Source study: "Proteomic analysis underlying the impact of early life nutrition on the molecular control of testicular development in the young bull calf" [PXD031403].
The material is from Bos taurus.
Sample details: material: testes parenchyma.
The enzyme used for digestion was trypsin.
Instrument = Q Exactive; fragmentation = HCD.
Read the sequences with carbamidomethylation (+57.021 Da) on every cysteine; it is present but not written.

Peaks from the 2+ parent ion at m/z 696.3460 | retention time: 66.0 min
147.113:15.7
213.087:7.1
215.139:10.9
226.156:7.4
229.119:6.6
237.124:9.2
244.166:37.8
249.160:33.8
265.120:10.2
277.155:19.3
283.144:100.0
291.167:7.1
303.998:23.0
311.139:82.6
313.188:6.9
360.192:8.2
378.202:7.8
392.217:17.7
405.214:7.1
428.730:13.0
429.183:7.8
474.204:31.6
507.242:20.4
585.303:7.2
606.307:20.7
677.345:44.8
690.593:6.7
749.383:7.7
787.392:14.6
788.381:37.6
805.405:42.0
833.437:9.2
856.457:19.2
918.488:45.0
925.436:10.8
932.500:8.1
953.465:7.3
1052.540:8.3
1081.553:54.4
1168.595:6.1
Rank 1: YFYIQAVDTSGK
Confidence: secure, 99%
Modifications: none; Chemical formula: C65H94N14O20; Precursor mass error: +0.4 ppm; Backbone bonds with an ion: 9 of 11; Protein: Protein O-glucosyltransferase 2 (POGLUT2, A0AAA9SME9); Location: 49-60; Observed mass: 1390.677 Da; Residues whose order the peaks leave open: Y1-F2, S10-G11
Marked peaks: 283.144 a2 | 311.139 b2 | 1081.553 y10 | 918.488 y9 | 677.345 y7 | 805.405 y8 | 788.381 y8-NH3 | 249.160 YI-CO internal | 474.204 b3 | 606.307 y6 | 507.242 y5 | 277.155 YI internal | 392.217 y4 | 147.113 y1 | 787.392 y8-H2O | 291.167 y3 | 405.214 YIQ internal | 313.188 IQA internal